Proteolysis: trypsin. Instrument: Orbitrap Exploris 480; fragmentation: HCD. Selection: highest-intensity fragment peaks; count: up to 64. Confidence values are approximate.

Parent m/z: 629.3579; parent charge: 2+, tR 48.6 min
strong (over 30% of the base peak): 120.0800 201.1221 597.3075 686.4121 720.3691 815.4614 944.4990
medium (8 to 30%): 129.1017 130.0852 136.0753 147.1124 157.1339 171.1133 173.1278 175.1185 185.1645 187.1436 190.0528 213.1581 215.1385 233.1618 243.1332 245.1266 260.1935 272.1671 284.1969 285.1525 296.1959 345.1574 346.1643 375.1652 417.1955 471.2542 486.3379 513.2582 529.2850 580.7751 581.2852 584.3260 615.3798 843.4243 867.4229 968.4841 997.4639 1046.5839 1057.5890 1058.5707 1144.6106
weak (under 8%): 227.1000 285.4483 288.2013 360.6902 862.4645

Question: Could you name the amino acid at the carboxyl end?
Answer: Arginine [R].

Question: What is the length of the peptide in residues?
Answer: Residue count: 11.

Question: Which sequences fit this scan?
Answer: LSIEEAEVVLR
Est. probability: 99%

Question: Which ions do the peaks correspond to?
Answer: {"y1": 175.1185, "y2": 288.2013, "y4": 486.3379, "y5": 615.3798, "y6": 686.4121, "y7": 815.4614, "y8": 944.4990, "y9": 1057.5890, "y10": 1144.6106, "b2": 201.1221, "b3-18": 296.1959, "a2": 173.1278, "internal-VL-28": 185.1645, "internal-VL": 213.1581, "internal-IE-28": 215.1385, "internal-IE": 243.1332}

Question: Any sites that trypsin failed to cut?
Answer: Count: 0.

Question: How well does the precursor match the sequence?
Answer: theoretical_mz=629.3561; error=+2.9 ppm.

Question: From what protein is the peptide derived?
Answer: Probable prefoldin subunit 3 (pfd-3, O18054), residues 31 to 41.

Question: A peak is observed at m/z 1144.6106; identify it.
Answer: The m/z 1144.6106 peak is y10, meaning the last 10 residues (SIEEAEVVLR), charge 1+.